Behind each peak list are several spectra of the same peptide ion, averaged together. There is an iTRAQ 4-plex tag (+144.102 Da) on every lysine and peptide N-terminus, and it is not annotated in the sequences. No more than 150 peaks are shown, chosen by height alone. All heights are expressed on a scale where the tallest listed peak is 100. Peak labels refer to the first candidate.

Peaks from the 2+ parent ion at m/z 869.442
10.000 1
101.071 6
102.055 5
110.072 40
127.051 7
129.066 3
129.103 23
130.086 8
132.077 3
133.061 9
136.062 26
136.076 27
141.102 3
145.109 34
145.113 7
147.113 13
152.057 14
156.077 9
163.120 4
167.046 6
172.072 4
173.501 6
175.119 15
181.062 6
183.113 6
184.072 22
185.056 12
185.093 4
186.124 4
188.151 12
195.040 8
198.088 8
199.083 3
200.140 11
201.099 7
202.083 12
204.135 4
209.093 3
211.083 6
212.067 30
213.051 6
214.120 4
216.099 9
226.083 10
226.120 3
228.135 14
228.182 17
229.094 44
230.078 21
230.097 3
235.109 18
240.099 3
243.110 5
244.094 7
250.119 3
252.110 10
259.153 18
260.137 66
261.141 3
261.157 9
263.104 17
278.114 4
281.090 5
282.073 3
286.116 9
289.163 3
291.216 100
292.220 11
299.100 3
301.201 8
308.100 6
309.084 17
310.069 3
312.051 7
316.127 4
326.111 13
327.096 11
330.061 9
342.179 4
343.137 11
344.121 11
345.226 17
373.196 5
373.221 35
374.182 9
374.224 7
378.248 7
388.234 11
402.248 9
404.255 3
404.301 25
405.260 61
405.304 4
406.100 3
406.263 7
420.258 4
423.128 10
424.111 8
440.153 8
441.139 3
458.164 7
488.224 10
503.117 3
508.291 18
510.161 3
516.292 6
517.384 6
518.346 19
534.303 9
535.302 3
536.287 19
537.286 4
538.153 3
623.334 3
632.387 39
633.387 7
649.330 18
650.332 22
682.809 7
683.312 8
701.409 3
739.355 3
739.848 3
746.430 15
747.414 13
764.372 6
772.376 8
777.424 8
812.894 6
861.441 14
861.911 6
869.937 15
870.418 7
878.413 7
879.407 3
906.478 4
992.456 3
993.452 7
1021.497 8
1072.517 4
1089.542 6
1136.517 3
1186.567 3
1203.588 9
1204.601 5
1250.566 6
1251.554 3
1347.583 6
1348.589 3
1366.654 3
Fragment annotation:
291.216,y(1)
405.260,y(2)
518.346,y(3)
632.387,y(4)
746.430,y(5)
260.137,b(1)
373.221,b(2)
536.287,b(3)
650.332,b(4)
764.372,b(5)
878.413,b(6)
992.456,b(7)
388.234,y(2)-NH3
345.226,a(2)
508.291,a(3)
342.179,internal NNI
343.137,internal NNN
136.076,imm(Y)
145.109,intact tag
261.141,b(1) iso1
292.220,y(1) iso1
374.224,b(2) iso1
406.263,y(2) iso1
537.286,b(3) iso1
633.387,y(4) iso1
879.407,b(6) iso1
Likeliest peptide: DIYNNNNNNINK, confident
Mods: only the fixed ones; Bond coverage: 11 of 11; Order taken from the database: none

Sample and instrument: The sample under study is from Plasmodium falciparum. Acquired with HCD fragmentation.